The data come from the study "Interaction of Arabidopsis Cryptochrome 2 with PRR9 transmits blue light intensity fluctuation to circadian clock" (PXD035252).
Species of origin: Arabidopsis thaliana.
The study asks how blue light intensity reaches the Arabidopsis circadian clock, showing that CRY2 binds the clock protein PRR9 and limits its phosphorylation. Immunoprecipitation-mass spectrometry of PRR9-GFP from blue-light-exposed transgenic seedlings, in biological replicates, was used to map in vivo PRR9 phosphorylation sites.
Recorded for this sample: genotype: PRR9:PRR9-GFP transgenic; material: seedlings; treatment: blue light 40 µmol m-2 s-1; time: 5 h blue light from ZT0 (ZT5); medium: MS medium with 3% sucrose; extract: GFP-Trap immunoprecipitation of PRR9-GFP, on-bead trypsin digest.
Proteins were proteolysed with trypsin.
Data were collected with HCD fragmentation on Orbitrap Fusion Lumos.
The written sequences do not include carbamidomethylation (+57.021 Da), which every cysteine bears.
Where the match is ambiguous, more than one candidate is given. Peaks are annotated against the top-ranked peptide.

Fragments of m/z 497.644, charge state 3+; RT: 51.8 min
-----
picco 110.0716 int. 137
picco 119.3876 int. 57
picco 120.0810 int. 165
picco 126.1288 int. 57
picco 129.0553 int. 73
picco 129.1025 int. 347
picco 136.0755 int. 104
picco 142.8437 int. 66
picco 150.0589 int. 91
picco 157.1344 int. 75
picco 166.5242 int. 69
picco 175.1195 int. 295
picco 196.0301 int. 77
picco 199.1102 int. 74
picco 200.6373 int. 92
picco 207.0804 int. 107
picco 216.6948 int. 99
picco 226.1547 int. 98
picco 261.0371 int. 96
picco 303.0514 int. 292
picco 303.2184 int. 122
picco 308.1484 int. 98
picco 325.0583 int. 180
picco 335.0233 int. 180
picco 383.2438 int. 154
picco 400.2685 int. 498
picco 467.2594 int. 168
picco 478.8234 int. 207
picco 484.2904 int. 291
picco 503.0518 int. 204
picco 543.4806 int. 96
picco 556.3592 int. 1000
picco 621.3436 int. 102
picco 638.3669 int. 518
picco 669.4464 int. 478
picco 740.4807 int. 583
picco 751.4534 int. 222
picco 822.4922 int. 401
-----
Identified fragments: y1 +R 175.1195 | y2 +K 303.2184 | y3 +P 400.2685 | y3^2 200.6373 | y5 +GV 556.3592 | y6 +I 669.4464 | y7 +A 740.4807 | b5 484.2904 | b7 +PG 638.3669 | b8 +I 751.4534 | b9 +A 822.4922 | y3-NH3 383.2438 | b3-H2O^2 120.0810 | b5-NH3 467.2594 | b7-NH3 621.3436 | internal PK 226.1547
Assignment: KAGINPGIAIGVPKR
Confidence: 0.99
Could also be: nothing close
Calculated monoisotopic mass: 1489.9093 Da
Explained intensity: 65%
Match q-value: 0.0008
Neutral mass: 1489.910 Da